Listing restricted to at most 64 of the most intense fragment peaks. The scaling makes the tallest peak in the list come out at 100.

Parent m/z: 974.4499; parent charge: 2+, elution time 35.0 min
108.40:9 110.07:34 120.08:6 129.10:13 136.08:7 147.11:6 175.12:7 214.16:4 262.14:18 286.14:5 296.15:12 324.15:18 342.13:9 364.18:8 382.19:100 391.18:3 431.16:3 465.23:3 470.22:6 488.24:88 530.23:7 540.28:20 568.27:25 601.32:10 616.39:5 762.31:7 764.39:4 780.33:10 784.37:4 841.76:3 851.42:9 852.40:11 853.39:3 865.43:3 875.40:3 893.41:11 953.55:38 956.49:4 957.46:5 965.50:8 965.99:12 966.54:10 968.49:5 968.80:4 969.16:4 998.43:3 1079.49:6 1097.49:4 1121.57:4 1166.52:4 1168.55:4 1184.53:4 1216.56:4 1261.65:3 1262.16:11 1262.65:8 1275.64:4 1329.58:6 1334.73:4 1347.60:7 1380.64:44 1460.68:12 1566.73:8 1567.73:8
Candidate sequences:
  MLHWPDSMVSYIPEDK (confidence 0.90)
Calculated mass: 1946.8907 Da; Mass error: -2.8 ppm; Bond coverage: 10 of 15; Species: Nitratidesulfovibrio vulgaris; Residues whose order the peaks leave open: M1-H3, P5-M8
Assignments: y1 (147.11), y2 (262.14), y3 (391.18), y4 (488.24), y5 (601.32), y6 (764.39), y7 (851.42), y12 (1380.64), y13 (1566.73), b3 (382.19), b4 (568.27), b8 (998.43), b9 (1097.49), b10 (1184.53), b11 (1347.60), b12 (1460.68), y1-H2O (129.10), y4-H2O (470.22), b3-H2O (364.18), b9-H2O (1079.49), b10-H2O (1166.52), b11-H2O (1329.58), a4 (540.28), int. HW-CO (296.15), int. HW (324.15), int. PED (342.13), int. PDSM (431.16), int. PDSMV (530.23), Imm-H (110.07), Imm-Y (136.08), y13+i (1567.73)

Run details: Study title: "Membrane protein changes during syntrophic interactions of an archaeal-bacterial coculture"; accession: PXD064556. The study's record names Nitratidesulfovibrio vulgaris str. Hildenborough and Methanococcus maripaludis S2. Protease for the digest: trypsin. Note that the data were acquired on Orbitrap Exploris 480 with HCD fragmentation.